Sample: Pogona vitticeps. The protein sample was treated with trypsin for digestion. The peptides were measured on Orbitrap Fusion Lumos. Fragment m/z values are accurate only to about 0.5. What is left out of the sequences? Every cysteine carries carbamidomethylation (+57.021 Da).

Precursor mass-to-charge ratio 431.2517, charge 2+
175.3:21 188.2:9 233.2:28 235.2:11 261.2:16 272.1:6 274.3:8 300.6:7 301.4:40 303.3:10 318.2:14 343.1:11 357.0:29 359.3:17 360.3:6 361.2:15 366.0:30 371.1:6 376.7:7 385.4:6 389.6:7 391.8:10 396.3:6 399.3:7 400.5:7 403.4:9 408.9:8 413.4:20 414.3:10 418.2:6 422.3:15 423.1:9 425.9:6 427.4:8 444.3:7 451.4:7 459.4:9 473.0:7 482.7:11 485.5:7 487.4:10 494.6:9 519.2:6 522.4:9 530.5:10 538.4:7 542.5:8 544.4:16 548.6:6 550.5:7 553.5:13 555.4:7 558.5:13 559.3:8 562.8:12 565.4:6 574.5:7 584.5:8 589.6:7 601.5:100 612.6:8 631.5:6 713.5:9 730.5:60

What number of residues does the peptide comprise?
The peptide is 7 residues long.

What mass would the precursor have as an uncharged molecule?
860.489 Da = 2 × (m/z − 1.00728).

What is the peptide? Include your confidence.
MEGLKKR
Chance of being right: 95%

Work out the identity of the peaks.
175.3 [y1]; 303.3 [y2]; 544.4 [y4]; 601.5 [y5]; 301.4 [y5^2]; 730.5 [y6]; 366.0 [y6^2]; 261.2 [b2]; 318.2 [b3]; 559.3 [b5]; 584.5 [y5-17]; 713.5 [y6-17]; 233.2 [a2]; 422.3 [precursor-18^2]

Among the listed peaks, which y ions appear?
y1, y2, y4, y5 and y6.